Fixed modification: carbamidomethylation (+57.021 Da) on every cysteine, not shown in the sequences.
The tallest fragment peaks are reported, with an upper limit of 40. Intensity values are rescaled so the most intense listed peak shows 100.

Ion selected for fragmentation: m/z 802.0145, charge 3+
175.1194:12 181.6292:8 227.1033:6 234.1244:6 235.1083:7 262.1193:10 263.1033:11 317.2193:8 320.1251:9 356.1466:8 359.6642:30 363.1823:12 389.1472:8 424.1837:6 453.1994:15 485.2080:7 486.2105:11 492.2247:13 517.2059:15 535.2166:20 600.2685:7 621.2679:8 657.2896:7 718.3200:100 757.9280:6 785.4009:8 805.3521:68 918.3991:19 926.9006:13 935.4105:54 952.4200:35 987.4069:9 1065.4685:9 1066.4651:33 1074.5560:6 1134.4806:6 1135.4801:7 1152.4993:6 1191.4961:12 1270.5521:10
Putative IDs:
1. FDGSQPPEEFGFNFSPEEGMR: 0.99
Mods: none
Error: +4.3 ppm
Matched intensity: 85%
Measured neutral mass: 2403.022 Da
Order not fixed by the main ion series: F1-D2, S4-Q5, P6-E9, G19-M20
Fragment annotation:
175.1194 y1
227.1033 internal PE
234.1244 internal FN-CO
235.1083 a2
262.1193 internal FN
263.1033 b2
320.1251 b3
356.1466 internal PEE
359.6642 y6^2
363.1823 y3
389.1472 b4-H2O
453.1994 internal PPEE
492.2247 y4
517.2059 b5-H2O
535.2166 b5
600.2685 internal PPEEF
621.2679 y5
657.2896 internal PPEEFG
718.3200 y6
805.3521 y7
926.9006 y16-NH3^2
935.4105 y16^2
952.4200 y8
987.4069 b9
1066.4651 y9
1134.4806 b10
1135.4801 b10 M+1
1191.4961 b11
1270.5521 y11

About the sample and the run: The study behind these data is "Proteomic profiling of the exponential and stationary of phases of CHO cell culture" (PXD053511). Sample source (organism): Cricetulus griseus. Experimental condition: strain: CHO-K1GS (non-antibody producing); material: cell pellet; medium: CD FortiCHO with 4 mM L-glutamine; treatment: cycloheximide before harvest; dose: 100 µg/ml for 5 min; time: 96 h (exponential phase). The digestion used trypsin. MS2 spectra: HCD, acquired on Orbitrap Eclipse.